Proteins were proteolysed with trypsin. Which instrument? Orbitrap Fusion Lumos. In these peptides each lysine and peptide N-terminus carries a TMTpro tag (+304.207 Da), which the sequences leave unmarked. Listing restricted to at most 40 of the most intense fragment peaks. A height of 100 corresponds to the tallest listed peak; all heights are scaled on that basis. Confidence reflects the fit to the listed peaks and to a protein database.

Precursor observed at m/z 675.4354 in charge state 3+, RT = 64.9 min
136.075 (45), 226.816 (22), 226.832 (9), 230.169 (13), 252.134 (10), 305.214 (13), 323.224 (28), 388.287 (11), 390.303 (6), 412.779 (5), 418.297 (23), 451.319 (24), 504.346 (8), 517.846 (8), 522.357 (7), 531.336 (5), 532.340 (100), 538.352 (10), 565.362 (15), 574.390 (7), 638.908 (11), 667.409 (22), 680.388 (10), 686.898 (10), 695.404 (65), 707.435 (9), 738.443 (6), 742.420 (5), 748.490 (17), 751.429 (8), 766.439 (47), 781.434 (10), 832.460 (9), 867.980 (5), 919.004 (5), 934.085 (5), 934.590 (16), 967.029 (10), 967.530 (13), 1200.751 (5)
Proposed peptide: SKPIIEPLSK
Confidence: good
Modifications: only the fixed ones
Elemental formula: C75[13C]21H165N15[15N]6O24
Monoisotopic mass: 2023.2863 Da
Error: -1.0 ppm
Share of listed intensity explained: 15%
Bond coverage: 6 of 9
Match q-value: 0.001
Precursor neutral mass: 2023.284 Da
Cleavage: one end was not made by the enzyme
Matched peaks:
y1: 451.32
y4: 748.49
intact tag: 305.21
b6²⁺: 638.91
y2: 538.35
b4²⁺: 517.85
b5²⁺: 574.39
b2²⁺: 412.78
y8: 1200.75